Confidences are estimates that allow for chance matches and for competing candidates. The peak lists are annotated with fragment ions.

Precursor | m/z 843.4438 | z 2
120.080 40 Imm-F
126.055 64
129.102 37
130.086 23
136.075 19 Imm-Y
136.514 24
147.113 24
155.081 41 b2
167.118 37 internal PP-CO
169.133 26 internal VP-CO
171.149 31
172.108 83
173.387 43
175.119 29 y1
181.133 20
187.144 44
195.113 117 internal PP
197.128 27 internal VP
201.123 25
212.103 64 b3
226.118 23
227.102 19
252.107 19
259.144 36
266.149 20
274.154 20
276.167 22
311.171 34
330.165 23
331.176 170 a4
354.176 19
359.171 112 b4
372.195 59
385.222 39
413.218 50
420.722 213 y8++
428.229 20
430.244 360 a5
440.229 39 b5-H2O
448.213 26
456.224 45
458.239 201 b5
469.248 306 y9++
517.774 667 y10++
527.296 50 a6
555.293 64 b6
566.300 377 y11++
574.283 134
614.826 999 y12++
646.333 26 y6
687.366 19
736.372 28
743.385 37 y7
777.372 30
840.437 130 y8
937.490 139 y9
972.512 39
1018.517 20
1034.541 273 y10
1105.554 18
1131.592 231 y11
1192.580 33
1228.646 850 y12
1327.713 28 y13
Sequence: GPGFVPPPPPPPYGPGR
Confidence: near certain
Also possible: -
Mods: none
Theoretical neutral mass: 1684.8726 Da
Error: +0.3 ppm
Matched intensity: 82%
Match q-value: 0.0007
Precursor neutral mass: 1684.873 Da
Order taken from the database: G1-P2, P12-G16

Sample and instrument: Sample conditions: organism: human gut microbiota; material: fecal microbes (stool). Proteolysis: trypsin. Note that the data were acquired on Orbitrap Fusion with HCD fragmentation.